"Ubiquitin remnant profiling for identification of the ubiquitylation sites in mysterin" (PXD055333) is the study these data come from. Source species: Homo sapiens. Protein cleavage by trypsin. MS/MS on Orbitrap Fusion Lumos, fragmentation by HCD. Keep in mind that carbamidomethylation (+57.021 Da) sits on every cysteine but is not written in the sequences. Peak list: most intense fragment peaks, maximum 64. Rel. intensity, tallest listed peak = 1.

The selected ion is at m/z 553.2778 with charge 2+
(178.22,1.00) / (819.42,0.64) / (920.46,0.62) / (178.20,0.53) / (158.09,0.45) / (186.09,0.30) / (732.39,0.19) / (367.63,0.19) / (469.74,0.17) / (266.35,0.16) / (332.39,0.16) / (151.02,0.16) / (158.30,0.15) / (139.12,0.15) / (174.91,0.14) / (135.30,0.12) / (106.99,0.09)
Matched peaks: 158.09 [a2], 186.09 [b2], 732.39 [y5], 819.42 [y6], 920.46 [y7]
Potential peptides:
#1 NATSDDIK[GG]K: uncertain
#2 NATSDDIKK[GG]: outside chance
Protein: DnaJ homolog subfamily C member 5 (DNAJC5, Q9H3Z4) | Residues: 25-33 | Precursor neutral mass: 1104.541 Da